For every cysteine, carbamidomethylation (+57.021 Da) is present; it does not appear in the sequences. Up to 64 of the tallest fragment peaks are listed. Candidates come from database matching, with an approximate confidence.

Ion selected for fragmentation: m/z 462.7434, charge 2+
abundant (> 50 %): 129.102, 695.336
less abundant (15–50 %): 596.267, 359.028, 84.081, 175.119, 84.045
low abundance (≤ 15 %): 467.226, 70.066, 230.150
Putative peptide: TKVEYER
Estimated probability: 0.99
Calculated monoisotopic mass: 923.4712 Da; Matched intensity: 61%; Bond coverage: 4 of 6; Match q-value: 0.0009; Protein: Ig kappa chain C region, A allele (P01836); Residues: 74-80; Taxon: Rattus norvegicus
Peak identities: imm(E-H2O) at 84.045, imm(K-NH3) at 84.081, y1 at 175.119, b2 at 230.150, y3 at 467.226, y4 at 596.267, y5 at 695.336

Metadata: Species of origin: Rattus norvegicus. The study defines the protein composition of scent marks deposited by female rats and compares it with voided urine and clitoral gland extracts to identify the tissue origin of scent proteins. Samples come from Brown Norway and Wistar Han laboratory females and from wild-caught females, and were analysed by label-free quantitative proteomics. Sample conditions: method: nanoLC-MS/MS, data-dependent acquisition, label-free. Protease for the digest: trypsin.